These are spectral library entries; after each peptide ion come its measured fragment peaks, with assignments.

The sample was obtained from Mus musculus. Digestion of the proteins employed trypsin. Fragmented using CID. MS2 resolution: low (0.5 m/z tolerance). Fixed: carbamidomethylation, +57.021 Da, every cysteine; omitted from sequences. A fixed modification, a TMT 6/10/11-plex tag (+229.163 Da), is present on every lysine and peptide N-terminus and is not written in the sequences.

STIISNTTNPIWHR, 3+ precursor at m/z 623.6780
312.07 6 y2
354.85 11 y5++
398.79 3
411.72 5
450.85 3
462.00 3
464.70 8 b7-H2O++
473.71 17 b7++
479.84 4
485.27 3
489.42 6
497.37 3
498.10 12 y3
498.91 4 y3 13C
506.30 17
512.92 5
515.26 17 b8-H2O++
527.68 4
531.27 10 b3
550.12 4
563.19 4
564.15 3
569.71 4 y9++
572.28 7
574.47 3
583.98 2
585.70 15
588.14 3
588.90 100
597.41 3
599.26 4
602.25 3
603.01 13
604.94 3
605.96 9
607.45 3
608.58 9
611.81 53
613.14 5 y10++
613.94 6
614.90 4
616.37 3
617.66 63 precursor-H2O+++
629.61 4
644.24 15 b4
645.21 3 b4 13C
690.32 3
708.13 35 y5
709.20 8 y5 13C
731.06 5
732.75 4
738.88 5
779.26 4
822.12 16 y6
823.09 3 y6 13C
845.45 8 b6
847.89 9 b13++
855.99 3
856.94 7
923.36 10 y7
946.52 5 b7
1047.25 3
1161.38 5 b9
1162.57 3 b9 13C
Certainty: very high

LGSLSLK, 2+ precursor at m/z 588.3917
230.25 34
292.46 14
315.45 11 a1
343.33 19 b1
376.33 42 y1
377.46 45
400.30 13 b2
425.87 7
435.02 36
446.40 15
447.45 7
451.15 7
482.39 7
487.33 20 b3
489.26 11 y2
491.40 23
509.62 5
529.44 6
553.11 6
556.31 6
557.69 9
562.01 9
565.36 6
566.83 14
570.48 14
572.92 27
576.47 44 y3
577.63 7 y3 13C
579.37 67 precursor-H2O++
582.26 11 b4-H2O
583.67 83
592.84 7
600.42 12 b4
619.47 17
620.12 7
628.72 60
635.60 11
662.69 8
664.46 8
675.96 9
676.97 5
685.21 100
687.28 20 b5
689.40 17 y4
690.48 7 y4 13C
696.42 6
741.73 44
776.41 13 y5
799.14 56
800.39 22
818.39 9
827.88 16
833.45 54 y6
834.48 7 y6 13C
868.39 34
869.44 15
884.17 9
946.54 23
982.51 5
1017.58 26
1018.70 45
1019.65 10
1020.61 29
1021.57 26
Certainty: very high